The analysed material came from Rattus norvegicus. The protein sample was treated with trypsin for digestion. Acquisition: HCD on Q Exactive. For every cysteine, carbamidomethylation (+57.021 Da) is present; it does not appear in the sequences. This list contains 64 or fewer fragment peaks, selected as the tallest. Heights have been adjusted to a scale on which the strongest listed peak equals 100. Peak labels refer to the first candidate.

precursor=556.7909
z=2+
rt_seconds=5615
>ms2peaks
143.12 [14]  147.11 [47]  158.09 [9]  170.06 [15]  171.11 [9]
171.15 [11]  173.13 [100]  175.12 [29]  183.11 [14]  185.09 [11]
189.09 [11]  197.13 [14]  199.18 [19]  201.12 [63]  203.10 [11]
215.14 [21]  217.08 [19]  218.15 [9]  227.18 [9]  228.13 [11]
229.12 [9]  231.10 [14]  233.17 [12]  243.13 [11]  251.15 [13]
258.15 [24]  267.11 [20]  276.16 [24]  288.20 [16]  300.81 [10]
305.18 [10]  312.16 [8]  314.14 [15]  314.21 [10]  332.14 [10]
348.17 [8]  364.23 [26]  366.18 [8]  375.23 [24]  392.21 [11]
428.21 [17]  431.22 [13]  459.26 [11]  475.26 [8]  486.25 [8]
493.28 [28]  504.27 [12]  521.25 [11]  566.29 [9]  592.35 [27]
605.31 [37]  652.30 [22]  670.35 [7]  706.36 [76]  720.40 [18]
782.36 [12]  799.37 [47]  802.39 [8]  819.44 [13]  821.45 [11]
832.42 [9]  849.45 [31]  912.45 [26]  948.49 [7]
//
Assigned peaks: y1 147.11 | y2 218.15 | y3 305.18 | y4 392.21 | y5 521.25 | y6 652.30 | y7 799.37 | y8 912.45 | b2 201.12 | b3 314.21 | y9-H2O^2 504.27 | b2-H2O 183.11 | a2 173.13
Best hit: SLLFMESSAK
Estimated confidence: probable, 90%
Formula: C49H81N11O16S; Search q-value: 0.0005; Source protein: Ras-related protein Rab-17 (Rab17, A0A9K3Y7P9); Neutral mass: 1111.567 Da; Order taken from the database: S1-L2
Probably mixed in: LLHEVQELTTEVEK, charge 3, m/z 556.63; its peaks: b2 227.18 | y2 276.16 | b3 364.23 | y3 375.23 | b4 493.28 | b5 592.35 | y5 605.31 | y6 706.36 | b6 720.40 | b7 849.45 | y8 948.49